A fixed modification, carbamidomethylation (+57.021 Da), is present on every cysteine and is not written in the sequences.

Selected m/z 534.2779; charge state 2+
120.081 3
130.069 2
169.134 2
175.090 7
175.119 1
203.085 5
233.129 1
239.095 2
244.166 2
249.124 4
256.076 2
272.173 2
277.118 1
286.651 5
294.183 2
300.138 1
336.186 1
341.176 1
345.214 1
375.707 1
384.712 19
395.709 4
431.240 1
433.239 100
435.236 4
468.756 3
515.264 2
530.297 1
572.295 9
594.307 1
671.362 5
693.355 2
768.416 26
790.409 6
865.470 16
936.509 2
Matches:
1. MAPPVHYPR: 0.99
Elemental formula: C49H74N14O11S
Theoretical neutral mass: 1066.5382 Da
Share of listed intensity explained: 85%
Species: Homo sapiens
Measured neutral mass: 1066.541 Da
Marked peaks: 433.239 [y7²⁺], 768.416 [y6], 384.712 [y6²⁺], 865.470 [y7], 572.295 [y4], 175.090 [a2], 671.362 [y5], 286.651 [y4²⁺], 203.085 [b2], 435.236 [y3], 468.756 [y8²⁺], 294.183 [int(PPV)], 936.509 [y8], 272.173 [y2], 300.138 [b3], 431.240 [int(PPVH)], 336.186 [y5²⁺], 175.119 [y1], 594.307 [int(PPVHY)]

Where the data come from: Origin (species): Homo sapiens. The fragments were produced by HCD.